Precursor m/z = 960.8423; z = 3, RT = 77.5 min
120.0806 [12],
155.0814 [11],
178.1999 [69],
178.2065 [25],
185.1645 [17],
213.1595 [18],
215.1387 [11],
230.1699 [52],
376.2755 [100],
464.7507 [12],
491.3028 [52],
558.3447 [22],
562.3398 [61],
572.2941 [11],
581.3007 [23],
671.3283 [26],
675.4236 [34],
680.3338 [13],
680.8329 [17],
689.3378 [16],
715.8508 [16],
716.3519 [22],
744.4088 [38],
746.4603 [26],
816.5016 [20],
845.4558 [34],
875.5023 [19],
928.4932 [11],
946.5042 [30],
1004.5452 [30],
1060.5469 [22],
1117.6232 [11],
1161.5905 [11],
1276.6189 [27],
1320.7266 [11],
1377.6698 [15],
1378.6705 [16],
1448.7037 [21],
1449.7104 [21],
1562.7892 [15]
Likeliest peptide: [+229.1629]-SLQADTTNTDTALTTLEEALADK[+229.1629] (confidence 99%)
Modifications: a TMT 6/10/11-plex tag on the N-terminus and a TMT 6/10/11-plex tag on K23 | Molecular formula: C116[13C]8H208N28[15N]2O47 | Calculated monoisotopic mass: 2879.5017 Da | Precursor mass error: +1.2 ppm | Share of listed intensity explained: 65% | Bonds covered: 17 of 22 | Organism: Mus musculus | Neutral mass: 2879.505 Da | Residues whose order the peaks leave open: S1-Q3, A4-D5, L13-T15
Marked peaks: {"int. LT": 215.1387, "cleaved tag": 230.1699, "y1": 376.2755, "y2": 491.3028, "b3": 558.3447, "y3": 562.3398, "y4": 675.4236, "b5": 744.4088, "y5": 746.4603, "b6": 845.4558, "y6": 875.5023, "b7-H2O": 928.4932, "b7": 946.5042, "y7": 1004.5452, "b8": 1060.5469, "y8": 1117.6232, "b9": 1161.5905, "b10": 1276.6189, "b11": 1377.6698, "b11 M+1": 1378.6705, "b12": 1448.7037, "b12 M+1": 1449.7104}

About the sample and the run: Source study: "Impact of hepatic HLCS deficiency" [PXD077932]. This sample is of Mus musculus origin. Recorded for this sample: run type: fraction series; material: liver; genotype: Hlcs floxed; time: 24 h fasted; tmt mix: eGFP-injected control and iCre-injected Hlcs liver knockout; fraction: 14. The peptides come from proteins digested with trypsin. The mass spectrometer used was Orbitrap Fusion Lumos, with HCD as the fragmentation method.